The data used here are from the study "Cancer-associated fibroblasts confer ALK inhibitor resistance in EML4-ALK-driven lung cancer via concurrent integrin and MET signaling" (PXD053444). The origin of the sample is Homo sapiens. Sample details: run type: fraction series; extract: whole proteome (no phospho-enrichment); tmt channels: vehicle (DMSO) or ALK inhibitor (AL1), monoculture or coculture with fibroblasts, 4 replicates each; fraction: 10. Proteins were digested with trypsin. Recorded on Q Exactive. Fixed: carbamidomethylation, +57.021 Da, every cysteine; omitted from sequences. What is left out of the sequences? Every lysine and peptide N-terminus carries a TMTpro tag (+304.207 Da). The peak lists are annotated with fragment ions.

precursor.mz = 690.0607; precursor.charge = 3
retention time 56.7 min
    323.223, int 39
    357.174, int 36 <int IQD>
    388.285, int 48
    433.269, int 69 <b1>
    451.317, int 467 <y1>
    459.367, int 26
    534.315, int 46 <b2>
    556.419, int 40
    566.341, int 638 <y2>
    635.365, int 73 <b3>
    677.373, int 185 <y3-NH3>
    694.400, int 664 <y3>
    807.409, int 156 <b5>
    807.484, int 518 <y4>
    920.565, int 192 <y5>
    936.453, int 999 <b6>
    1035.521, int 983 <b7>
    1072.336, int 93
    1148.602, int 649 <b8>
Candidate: QTTGDEVLIIQDK (confidence 99%)
Theoretical neutral mass: 2067.1709 Da | Intensity explained: 96% | Protein match: Dystonin (DST, Q03001) | Residues: 5680-5692 | Order not shown by the fragments: G4-D5